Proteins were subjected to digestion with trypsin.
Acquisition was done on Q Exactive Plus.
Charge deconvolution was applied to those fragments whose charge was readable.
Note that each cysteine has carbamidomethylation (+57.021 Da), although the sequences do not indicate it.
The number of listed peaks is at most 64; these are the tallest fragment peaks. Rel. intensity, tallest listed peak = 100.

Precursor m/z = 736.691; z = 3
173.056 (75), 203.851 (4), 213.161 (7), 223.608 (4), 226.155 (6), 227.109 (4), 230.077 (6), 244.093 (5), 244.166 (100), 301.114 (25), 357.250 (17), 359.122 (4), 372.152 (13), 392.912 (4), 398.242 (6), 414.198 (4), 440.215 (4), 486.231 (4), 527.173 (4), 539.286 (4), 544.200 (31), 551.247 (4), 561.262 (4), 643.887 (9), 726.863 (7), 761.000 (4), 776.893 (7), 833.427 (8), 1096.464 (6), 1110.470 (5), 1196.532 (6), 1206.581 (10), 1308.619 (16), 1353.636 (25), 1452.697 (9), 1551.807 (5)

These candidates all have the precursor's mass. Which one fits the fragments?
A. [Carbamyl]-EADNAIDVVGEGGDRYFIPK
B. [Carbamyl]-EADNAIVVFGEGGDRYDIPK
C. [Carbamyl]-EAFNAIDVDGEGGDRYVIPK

Option B: [Carbamyl]-EADNAIVVFGEGGDRYDIPK. b and y ions that find a matching peak: 7 for A, 11 for B and 4 for C.

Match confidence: strong, 90%
Peak assignments:
y2	244.166
b1	173.056
b5	544.200
int ADN	301.114
y12	1353.636
y3	357.250
int ADNA	372.152
y11	1206.581
y13	1452.697
int IV	213.161
y13++	726.863
y2-H2O	226.155
int NAIV	398.242
int DN	230.077
b2	244.093
y14	1551.807
int DNAI	414.198
b5-NH3	527.173
b3	359.122